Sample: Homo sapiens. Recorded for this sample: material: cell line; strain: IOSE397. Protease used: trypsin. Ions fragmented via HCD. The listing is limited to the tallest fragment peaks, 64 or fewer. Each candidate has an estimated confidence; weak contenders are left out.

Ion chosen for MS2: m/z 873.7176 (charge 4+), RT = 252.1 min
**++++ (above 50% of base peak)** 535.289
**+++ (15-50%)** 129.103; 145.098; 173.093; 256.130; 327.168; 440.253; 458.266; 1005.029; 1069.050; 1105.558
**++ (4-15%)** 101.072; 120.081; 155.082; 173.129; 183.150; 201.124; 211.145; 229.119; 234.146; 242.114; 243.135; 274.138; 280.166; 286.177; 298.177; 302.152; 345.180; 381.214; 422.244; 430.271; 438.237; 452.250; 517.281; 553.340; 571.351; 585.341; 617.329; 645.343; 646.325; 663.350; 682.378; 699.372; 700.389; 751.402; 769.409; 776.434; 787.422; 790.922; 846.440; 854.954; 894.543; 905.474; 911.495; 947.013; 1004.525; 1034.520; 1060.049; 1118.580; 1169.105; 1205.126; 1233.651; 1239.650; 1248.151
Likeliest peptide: TATALLESPLSATVEDALQSFLKAEELQPGFSK
Match probability: 99%
Could also be: nothing close
Mods: none
Error: +9.4 ppm
Measured neutral mass: 3490.841 Da
Order taken from the database: T1-A2, P9-L10, S11-A12, S20-L22, S32-K33
Fragment annotation:
ion	m/z
immonium Q	101.072
immonium F	120.081
y1-H2O	129.103
a2	145.098
b2-H2O	155.082
b2	173.093
internal LS-CO	173.129
internal PL-CO	183.150
internal LS	201.124
internal PL	211.145
internal VE	229.119
y2	234.146
internal LE	243.135
b3-H2O	256.130
b3	274.138
internal SPL-H2O	280.166
internal TAL	286.177
internal SPL	298.177
internal PGF	302.152
b4-H2O	327.168
b4	345.180
y3	381.214
a5	430.271
y4	438.237
b5-H2O	440.253
b5	458.266
y5-H2O	517.281
y5	535.289
b6-H2O	553.340
b6	571.351
y11++	617.329
y6-H2O	645.343
y6-NH3	646.325
y6	663.350
b7-H2O	682.378
b7	700.389
b8-H2O	769.409
y7	776.434
b8	787.422
y14++	790.922
y15-NH3++	846.440
y15++	854.954
y8	905.474
y16++	911.495
y17++	947.013
y18++	1004.525
y18++ M+1	1005.029
y9	1034.520
y19-H2O++	1060.049
y19++	1069.050
y10	1105.558
y20++	1118.580
y21++	1169.105
y11	1233.651
y23++	1248.151